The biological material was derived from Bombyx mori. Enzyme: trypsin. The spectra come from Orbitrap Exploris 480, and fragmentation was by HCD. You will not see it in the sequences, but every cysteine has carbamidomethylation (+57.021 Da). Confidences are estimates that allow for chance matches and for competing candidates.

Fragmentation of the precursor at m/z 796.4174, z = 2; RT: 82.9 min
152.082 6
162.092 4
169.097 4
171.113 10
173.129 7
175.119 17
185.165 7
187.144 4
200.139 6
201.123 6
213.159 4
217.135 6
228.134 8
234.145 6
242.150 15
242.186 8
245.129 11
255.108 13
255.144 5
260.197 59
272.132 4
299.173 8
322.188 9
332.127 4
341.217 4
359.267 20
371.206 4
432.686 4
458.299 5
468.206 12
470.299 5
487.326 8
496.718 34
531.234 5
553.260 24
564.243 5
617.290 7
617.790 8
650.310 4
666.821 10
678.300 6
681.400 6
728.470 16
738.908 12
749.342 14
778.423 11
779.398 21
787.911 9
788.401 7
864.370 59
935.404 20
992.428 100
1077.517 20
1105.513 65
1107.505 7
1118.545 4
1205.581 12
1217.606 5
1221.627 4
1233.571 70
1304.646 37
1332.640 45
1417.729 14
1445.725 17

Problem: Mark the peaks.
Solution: y2 at 260.197 | y3 at 359.267 | y4 at 487.326 | y7 at 728.470 | y11 at 1221.627 | y13 2+ at 738.908 | b3 at 371.206 | b4 at 531.234 | b5 at 678.300 | b6 at 749.342 | b7 at 864.370 | b7 2+ at 432.686 | b8 at 935.404 | b8 2+ at 468.206 | b9 at 992.428 | b9 2+ at 496.718 | b10 at 1105.513 | b10 2+ at 553.260 | b11 at 1233.571 | b11 2+ at 617.290 | b12 at 1332.640 | b12 2+ at 666.821 | b13 at 1445.725 | y2-H2O at 242.186 | y4-NH3 at 470.299 | b2-NH3 at 255.108 | a5 at 650.310 | a10 at 1077.517 | a11 at 1205.581 | a12 at 1304.646 | a13 at 1417.729 | prec-NH3 2+ at 787.911 | int GL at 171.113 | int VI-CO at 185.165 | int QV-CO at 200.139 | int VI at 213.159 | int QV at 228.134 | int LQ at 242.150 | int GLQ at 299.173 | int LQV at 341.217 | b11 2+ 13C at 617.790

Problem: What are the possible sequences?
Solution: DRVCFADAGLQVIK, 0.99

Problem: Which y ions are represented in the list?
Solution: y2, y3, y4, y7, y11 and y13.

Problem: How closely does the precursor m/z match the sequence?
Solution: Taking 796.4167 as the calculated m/z, the error equals +0.9 ppm.

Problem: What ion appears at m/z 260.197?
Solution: That's y2 at m/z 260.197, in other words the last 2 residues (IK), charge 1+.

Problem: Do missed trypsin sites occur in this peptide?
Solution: 1, on the C-terminal side of R2.